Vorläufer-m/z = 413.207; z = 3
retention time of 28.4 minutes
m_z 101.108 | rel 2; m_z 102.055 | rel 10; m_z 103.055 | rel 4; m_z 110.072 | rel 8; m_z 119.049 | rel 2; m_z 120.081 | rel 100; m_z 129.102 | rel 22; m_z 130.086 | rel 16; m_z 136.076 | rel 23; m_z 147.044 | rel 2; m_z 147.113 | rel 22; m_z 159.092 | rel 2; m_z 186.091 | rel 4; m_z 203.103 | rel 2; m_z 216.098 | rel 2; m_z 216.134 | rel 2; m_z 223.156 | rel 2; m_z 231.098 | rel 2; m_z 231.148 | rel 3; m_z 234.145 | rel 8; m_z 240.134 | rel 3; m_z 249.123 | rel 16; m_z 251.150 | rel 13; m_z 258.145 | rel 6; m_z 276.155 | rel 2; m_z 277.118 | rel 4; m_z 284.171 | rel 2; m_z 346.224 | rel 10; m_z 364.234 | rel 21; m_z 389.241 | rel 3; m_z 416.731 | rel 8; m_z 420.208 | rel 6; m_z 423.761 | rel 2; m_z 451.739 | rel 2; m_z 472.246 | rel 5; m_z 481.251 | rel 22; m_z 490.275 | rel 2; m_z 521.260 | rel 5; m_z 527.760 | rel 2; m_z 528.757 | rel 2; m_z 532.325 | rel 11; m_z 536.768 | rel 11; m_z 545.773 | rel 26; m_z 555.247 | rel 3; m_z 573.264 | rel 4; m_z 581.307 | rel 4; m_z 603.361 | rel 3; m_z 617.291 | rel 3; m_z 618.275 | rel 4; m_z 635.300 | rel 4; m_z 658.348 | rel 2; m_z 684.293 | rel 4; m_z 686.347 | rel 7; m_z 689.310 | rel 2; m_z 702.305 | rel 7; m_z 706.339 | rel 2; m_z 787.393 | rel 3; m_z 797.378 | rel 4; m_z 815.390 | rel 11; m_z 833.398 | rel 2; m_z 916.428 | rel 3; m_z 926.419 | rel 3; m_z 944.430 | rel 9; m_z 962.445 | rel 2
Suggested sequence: FEESRAELEK (confidence 99%)
PTMs: none | Formula: C53H84N14O20 | Calculated monoisotopic mass: 1236.5986 Da | Share of listed intensity explained: 54% | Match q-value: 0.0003 | Protein: Nesprin-1 (SYNE1, Q8NF91) | Location: 932-941 | Organism: Homo sapiens | Order taken from the database: S4-E7
Ions assigned:
m_z 101.108 | rel 2 | id K immonium; m_z 102.055 | rel 10 | id E immonium; m_z 103.055 | rel 4 | id unknown; m_z 110.072 | rel 8 | id unknown; m_z 119.049 | rel 2 | id unknown; m_z 120.081 | rel 100 | id F immonium; m_z 129.102 | rel 22 | id y1-18; m_z 130.086 | rel 16 | id y1-17; m_z 136.076 | rel 23 | id unknown; m_z 147.044 | rel 2 | id unknown; m_z 147.113 | rel 22 | id y1; m_z 159.092 | rel 2 | id unknown; m_z 186.091 | rel 4 | id unknown; m_z 203.103 | rel 2 | id unknown; m_z 216.098 | rel 2 | id unknown; m_z 216.134 | rel 2 | id unknown; m_z 223.156 | rel 2 | id unknown; m_z 231.098 | rel 2 | id unknown; m_z 231.148 | rel 3 | id unknown; m_z 234.145 | rel 8 | id unknown; m_z 240.134 | rel 3 | id unknown; m_z 249.123 | rel 16 | id a2; m_z 251.150 | rel 13 | id unknown; m_z 258.145 | rel 6 | id y2-18; m_z 276.155 | rel 2 | id y2; m_z 277.118 | rel 4 | id b2; m_z 284.171 | rel 2 | id unknown; m_z 346.224 | rel 10 | id unknown; m_z 364.234 | rel 21 | id unknown; m_z 389.241 | rel 3 | id y3; m_z 416.731 | rel 8 | id y7^2; m_z 420.208 | rel 6 | id unknown; m_z 423.761 | rel 2 | id unknown; m_z 451.739 | rel 2 | id unknown; m_z 472.246 | rel 5 | id y8-18^2; m_z 481.251 | rel 22 | id y8^2; m_z 490.275 | rel 2 | id unknown; m_z 521.260 | rel 5 | id unknown; m_z 527.760 | rel 2 | id unknown; m_z 528.757 | rel 2 | id unknown; m_z 532.325 | rel 11 | id unknown; m_z 536.768 | rel 11 | id y9-18^2; m_z 545.773 | rel 26 | id y9^2; m_z 555.247 | rel 3 | id unknown; m_z 573.264 | rel 4 | id unknown; m_z 581.307 | rel 4 | id unknown; m_z 603.361 | rel 3 | id unknown; m_z 617.291 | rel 3 | id unknown; m_z 618.275 | rel 4 | id unknown; m_z 635.300 | rel 4 | id unknown; m_z 658.348 | rel 2 | id unknown; m_z 684.293 | rel 4 | id unknown; m_z 686.347 | rel 7 | id unknown; m_z 689.310 | rel 2 | id unknown; m_z 702.305 | rel 7 | id unknown; m_z 706.339 | rel 2 | id unknown; m_z 787.393 | rel 3 | id unknown; m_z 797.378 | rel 4 | id unknown; m_z 815.390 | rel 11 | id unknown; m_z 833.398 | rel 2 | id unknown; m_z 916.428 | rel 3 | id unknown; m_z 926.419 | rel 3 | id unknown; m_z 944.430 | rel 9 | id unknown; m_z 962.445 | rel 2 | id unknown
Probable second peptide in the scan: HLIPAANTGESK (3+), giving 234.15 is y2, 251.15 is b2, 364.23 is b3, 420.21 is y4, 532.33 is b5, 603.36 is b6, 635.30 is y6, 706.34 is y7

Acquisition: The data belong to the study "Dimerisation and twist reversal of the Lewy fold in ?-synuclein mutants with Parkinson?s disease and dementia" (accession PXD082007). In terms of species, the sample is from Homo sapiens. Sarkosyl-insoluble pellets dissolved in hexafluoroisopropanol, dried, reduced/alkylated in urea, digested with Lys-C then trypsin, desalted on C18/Poros R3 stage tips; label-free LC-MS/MS on Q Exactive Plus Orbitrap. Sample conditions: material: brain; extract: sarkosyl-insoluble fraction; method: label-free LC-MS/MS, Q Exactive Plus. Peptides were generated by digestion with trypsin. Fragmentation method: HCD.